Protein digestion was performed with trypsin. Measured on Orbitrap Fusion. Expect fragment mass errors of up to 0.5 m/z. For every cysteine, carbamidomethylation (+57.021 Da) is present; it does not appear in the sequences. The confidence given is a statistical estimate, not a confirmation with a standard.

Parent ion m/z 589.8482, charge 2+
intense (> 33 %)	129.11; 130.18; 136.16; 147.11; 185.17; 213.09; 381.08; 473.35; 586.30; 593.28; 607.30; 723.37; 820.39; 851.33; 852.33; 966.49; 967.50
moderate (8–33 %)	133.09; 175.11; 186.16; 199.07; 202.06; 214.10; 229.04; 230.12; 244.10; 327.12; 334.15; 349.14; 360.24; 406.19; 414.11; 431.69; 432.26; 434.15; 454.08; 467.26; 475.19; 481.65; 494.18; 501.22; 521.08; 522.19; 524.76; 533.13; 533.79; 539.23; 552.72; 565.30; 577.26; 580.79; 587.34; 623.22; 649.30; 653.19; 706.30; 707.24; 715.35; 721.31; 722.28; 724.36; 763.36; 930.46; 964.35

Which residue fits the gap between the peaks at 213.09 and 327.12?
The difference is 114.03, which corresponds to asparagine (N), residue mass 114.04.

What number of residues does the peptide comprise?
Residues: 11.

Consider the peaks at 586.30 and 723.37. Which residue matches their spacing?
Here the gap is 137.07, a match for histidine (H) with its residue mass of 137.06.

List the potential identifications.
IVNEHLLGGVK [confident, 99%]

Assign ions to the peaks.
185.17 a2, 966.49 y9, 723.37 y7, 147.11 y1, 586.30 y6, 473.35 y5, 852.33 y8, 967.50 y9 iso1, 129.11 y1-H2O, 213.09 b2, 593.28 b5, 360.24 y4, 706.30 b6, 327.12 b3, 580.79 precursor-H2O²⁺, 229.04 y2-NH3, 724.36 y7 iso1

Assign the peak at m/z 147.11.
mz=147.11; ion=y1; description=the last residue (K), charge 1+

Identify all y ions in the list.
y1, y4, y5, y6, y7, y8 and y9.

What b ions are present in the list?
b2, b3, b5 and b6.